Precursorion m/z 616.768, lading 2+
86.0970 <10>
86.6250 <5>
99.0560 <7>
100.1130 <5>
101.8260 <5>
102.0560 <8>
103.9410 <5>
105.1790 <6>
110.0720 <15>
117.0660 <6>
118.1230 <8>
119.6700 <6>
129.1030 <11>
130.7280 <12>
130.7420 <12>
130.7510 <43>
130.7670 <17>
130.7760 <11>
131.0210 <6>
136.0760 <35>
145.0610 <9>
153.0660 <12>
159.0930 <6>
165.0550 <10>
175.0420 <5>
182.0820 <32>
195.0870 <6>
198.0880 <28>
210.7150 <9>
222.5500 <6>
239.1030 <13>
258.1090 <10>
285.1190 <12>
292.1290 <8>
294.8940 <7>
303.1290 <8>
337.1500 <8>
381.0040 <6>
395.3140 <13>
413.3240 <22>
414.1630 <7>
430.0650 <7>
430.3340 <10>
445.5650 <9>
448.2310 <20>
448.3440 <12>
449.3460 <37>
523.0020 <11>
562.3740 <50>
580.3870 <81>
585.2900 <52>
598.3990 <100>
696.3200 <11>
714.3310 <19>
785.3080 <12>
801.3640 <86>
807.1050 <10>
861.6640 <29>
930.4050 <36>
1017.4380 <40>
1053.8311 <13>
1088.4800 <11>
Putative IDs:
  GSASESEHRSW	0.99
Share of listed intensity explained: 35%
Residues the ladder does not order: G1-S2, S10-W11
Fragment matches: y2 +SW = 292.1290 | y3 +R = 448.2310 | y4 +H = 585.2900 | y5 +E = 714.3310 | y6 +S = 801.3640 | y7 +E = 930.4050 | y8 +S = 1017.4380 | y9 +A = 1088.4800 | b2 +GS = 145.0610 | b4 +AS = 303.1290 | b8 = 785.3080 | y5-H2O = 696.3200 | b3-H2O = 198.0880 | b4-H2O = 285.1190 | b5-H2O = 414.1630 | a2 = 117.0660 | imm E = 102.0560 | imm H = 110.0720 | imm W = 159.0930

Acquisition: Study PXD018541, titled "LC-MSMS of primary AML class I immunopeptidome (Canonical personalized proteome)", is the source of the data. Sampled organism(s): Homo sapiens. Recorded for this sample: material: leukemic blasts; clinical group: acute myeloid leukemia; extract: MHC class I peptides. There was no protease digestion in this experiment. The experiment used Q Exactive HF as its mass spectrometer.